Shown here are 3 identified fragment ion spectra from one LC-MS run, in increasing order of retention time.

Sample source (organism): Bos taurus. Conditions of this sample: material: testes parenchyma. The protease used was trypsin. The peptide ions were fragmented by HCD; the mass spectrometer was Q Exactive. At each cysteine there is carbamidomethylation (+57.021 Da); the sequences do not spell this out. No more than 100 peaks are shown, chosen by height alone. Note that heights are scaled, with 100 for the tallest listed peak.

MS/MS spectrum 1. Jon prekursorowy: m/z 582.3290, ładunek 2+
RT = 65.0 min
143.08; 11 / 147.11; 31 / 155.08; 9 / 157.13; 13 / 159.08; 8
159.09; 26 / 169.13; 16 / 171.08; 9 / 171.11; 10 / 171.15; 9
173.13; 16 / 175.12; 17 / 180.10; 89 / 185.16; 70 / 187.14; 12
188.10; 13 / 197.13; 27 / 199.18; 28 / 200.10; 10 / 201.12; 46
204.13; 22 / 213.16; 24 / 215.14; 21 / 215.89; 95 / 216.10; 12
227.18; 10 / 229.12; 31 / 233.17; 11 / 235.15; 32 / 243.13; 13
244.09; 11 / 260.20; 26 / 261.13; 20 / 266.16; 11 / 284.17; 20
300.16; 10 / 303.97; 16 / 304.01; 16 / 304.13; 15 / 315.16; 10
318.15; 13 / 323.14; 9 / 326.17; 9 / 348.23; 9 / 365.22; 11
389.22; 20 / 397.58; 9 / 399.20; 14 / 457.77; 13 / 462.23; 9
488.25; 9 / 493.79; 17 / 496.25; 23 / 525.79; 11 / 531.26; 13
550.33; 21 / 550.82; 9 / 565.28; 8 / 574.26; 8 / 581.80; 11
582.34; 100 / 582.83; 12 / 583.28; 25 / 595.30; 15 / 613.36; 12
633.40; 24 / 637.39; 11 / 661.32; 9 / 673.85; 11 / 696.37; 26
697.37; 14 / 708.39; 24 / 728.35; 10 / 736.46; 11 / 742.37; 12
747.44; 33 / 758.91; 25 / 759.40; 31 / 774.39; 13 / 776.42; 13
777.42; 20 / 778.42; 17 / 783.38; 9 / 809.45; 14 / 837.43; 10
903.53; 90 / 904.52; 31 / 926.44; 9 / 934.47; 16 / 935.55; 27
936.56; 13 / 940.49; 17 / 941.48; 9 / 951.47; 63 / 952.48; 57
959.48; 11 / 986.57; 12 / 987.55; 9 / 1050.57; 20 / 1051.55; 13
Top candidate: IM[Oxidation]GVNPYILK (99%)
Assigned peaks:
| m/z | ion |
|---|---|
| 147.11 | y1 |
| 197.13 | b2-CH4SO |
| 260.20 | y2 |
| 261.13 | b2 |
| 318.15 | b3 |
| 493.79 | y9-CH4SO++ |
| 525.79 | y9++ |
| 531.26 | b5 |
| 550.33 | precursor-CH4SO++ |
| 633.40 | y5 |
| 747.44 | y6 |
| 903.53 | y8 |
| 986.57 | y9-CH4SO |
| 1050.57 | y9 |

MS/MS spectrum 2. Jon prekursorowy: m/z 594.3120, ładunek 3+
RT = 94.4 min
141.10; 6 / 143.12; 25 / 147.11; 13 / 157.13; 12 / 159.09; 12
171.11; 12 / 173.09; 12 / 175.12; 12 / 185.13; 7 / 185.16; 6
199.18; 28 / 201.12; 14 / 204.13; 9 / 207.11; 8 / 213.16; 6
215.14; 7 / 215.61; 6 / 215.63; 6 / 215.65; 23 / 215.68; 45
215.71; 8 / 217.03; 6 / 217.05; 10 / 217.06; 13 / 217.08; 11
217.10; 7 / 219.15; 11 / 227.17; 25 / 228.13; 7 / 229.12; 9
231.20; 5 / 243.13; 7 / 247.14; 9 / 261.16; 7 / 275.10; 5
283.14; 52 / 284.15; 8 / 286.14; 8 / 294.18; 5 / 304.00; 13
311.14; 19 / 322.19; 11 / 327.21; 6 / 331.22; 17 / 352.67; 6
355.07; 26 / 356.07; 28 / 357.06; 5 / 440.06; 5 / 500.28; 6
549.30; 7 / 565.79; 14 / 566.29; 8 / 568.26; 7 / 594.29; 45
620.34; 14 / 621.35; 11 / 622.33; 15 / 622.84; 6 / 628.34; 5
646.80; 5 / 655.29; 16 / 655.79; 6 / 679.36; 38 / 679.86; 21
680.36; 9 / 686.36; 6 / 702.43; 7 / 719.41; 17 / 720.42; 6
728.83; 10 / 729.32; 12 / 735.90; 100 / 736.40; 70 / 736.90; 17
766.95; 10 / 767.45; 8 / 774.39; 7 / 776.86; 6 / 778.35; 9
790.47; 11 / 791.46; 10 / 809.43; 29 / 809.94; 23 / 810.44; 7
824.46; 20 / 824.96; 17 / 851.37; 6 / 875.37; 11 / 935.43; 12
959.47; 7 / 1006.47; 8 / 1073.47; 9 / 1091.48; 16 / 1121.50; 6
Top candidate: YFLNLVLVDEEDRR (99%)
Assigned peaks:
| m/z | ion |
|---|---|
| 175.12 | y1 |
| 283.14 | a2 |
| 284.15 | a2 13C |
| 311.14 | b2 |
| 331.22 | y2 |
| 352.67 | y5++ |
| 565.79 | y9++ |
| 622.33 | y10++ |
| 622.84 | y10++ 13C |
| 679.36 | y11++ |
| 679.86 | y11++ 13C |
| 680.36 | y11++ 13C2 |
| 735.90 | y12++ |
| 736.40 | y12++ 13C |
| 736.90 | y12++ 13C2 |
| 809.43 | y13++ |
| 809.94 | y13++ 13C |
| 810.44 | y13++ 13C2 |

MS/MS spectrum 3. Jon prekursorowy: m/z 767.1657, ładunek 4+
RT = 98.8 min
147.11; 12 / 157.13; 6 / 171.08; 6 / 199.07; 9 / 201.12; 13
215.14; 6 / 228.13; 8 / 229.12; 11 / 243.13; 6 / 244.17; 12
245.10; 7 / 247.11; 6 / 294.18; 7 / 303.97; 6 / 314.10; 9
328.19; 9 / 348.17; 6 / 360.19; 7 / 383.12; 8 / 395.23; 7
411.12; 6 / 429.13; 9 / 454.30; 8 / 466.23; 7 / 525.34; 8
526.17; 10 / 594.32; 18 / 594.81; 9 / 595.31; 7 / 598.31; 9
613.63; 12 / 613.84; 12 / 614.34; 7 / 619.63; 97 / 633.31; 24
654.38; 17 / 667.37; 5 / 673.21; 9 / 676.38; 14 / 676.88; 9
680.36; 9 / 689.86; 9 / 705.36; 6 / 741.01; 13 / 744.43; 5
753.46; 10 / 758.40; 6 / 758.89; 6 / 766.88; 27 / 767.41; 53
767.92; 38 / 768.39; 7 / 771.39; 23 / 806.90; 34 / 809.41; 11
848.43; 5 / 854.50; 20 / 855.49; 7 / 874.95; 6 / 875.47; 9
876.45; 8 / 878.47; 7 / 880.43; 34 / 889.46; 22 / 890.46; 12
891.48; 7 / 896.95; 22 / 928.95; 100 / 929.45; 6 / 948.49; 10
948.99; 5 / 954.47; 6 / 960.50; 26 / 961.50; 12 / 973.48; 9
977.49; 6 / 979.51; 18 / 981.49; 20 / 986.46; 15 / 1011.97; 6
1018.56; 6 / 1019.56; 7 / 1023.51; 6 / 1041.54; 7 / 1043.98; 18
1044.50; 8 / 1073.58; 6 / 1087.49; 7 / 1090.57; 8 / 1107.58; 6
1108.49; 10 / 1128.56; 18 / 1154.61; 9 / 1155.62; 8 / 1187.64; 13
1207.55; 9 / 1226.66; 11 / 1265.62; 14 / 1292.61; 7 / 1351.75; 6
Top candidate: YTLPPGVDPTLVSSSLSPEGTLTVEAPLPK (90%)
Assigned peaks:
| m/z | ion |
|---|---|
| 147.11 | y1 |
| 244.17 | y2 |
| 247.11 | b2-H2O |
| 360.19 | b3-H2O |
| 454.30 | y4 |
| 525.34 | y5 |
| 654.38 | y6 |
| 667.37 | y13-H2O++ |
| 676.38 | y13++ |
| 676.88 | y13++ 13C |
| 753.46 | y7 |
| 854.50 | y8 |
| 1023.51 | b10-H2O |
| 1041.54 | b10 |
| 1154.61 | b11 |
| 1155.62 | b11 13C |
| 1351.75 | y13 |